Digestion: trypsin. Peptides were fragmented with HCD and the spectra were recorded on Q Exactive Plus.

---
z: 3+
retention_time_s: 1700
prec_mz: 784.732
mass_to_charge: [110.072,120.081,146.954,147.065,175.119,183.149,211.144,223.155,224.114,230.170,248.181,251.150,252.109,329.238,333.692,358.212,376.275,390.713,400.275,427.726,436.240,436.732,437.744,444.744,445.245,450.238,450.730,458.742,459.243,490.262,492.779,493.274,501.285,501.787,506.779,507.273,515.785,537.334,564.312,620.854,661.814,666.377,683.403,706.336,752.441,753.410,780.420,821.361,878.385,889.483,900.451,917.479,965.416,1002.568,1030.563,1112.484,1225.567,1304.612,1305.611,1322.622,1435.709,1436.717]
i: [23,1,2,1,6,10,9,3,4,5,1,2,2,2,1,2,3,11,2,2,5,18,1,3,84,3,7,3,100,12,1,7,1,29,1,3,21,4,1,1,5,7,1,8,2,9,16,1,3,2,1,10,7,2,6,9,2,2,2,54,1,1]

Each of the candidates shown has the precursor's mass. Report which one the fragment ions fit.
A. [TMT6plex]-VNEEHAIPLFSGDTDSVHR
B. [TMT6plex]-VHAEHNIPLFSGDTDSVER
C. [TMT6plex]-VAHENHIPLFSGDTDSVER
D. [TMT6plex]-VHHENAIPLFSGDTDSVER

Answer: C, [TMT6plex]-VAHENHIPLFSGDTDSVER. How many b and y ions does each candidate match? 2 for A, 21 for B, 24 for C and 18 for D.

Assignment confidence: 99%
Annotation: 459.24 b6(2+), 445.25 internal PLFS, 1322.62 y12, 110.07 H immonium, 515.79 b7(2+), 780.42 b5, 490.26 y4, 390.71 b5(2+), 183.15 internal IP-28, 917.48 b6, 211.14 internal IP, 1112.48 y10, 706.34 y6, 450.73 b6-17(2+), 666.38 b4, 965.42 y9, 175.12 y1, 1030.56 b7, 661.81 y12(2+), 230.17 tag ion, 224.11 internal NH-28, 537.33 b3, 878.39 y8, 507.27 b7-17(2+), 223.16 internal HI-28, 450.24 b6-18(2+), 400.28 b2, 1225.57 y11, 889.48 a6, 252.11 internal NH, 358.21 internal PLF, 1002.57 a7, 251.15 internal HI, 1305.61 y12-18 isotope, 1304.61 y12-18, 329.24 b1, 620.85 b9(2+), 506.78 b7-18(2+), 333.69 b4(2+), 1436.72 y13 isotope, 1435.71 y13, 900.45 b6-17, 120.08 F immonium, 821.36 y7, 564.31 b8(2+)